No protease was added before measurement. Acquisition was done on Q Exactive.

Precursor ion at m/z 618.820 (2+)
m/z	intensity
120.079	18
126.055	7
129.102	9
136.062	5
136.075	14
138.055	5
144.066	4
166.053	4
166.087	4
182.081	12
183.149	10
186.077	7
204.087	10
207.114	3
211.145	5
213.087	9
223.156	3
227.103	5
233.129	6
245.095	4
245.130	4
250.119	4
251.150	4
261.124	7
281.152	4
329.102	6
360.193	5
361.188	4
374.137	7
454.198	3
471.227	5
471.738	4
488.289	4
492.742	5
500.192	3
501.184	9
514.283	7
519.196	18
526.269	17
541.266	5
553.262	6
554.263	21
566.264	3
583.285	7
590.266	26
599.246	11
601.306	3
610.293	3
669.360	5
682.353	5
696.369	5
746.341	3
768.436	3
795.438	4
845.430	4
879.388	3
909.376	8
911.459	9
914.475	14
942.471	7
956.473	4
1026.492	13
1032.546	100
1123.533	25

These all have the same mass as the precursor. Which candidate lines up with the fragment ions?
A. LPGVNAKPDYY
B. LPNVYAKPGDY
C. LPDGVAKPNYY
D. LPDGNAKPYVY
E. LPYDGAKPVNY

Candidate D: LPDGNAKPYVY.

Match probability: 99%
Fragment matches:
182.081	y1
281.152	y2
541.266	y4
669.360	y5
911.459	y8
1026.492	y9
1123.533	y10
211.145	b2
696.369	b7
956.473	b9
553.262	y10-H2O^2
183.149	a2
610.293	prec-NH3^2
360.193	int. PYV
488.289	int. KPYV
583.285	int. PDGNAK
136.075	Imm-Y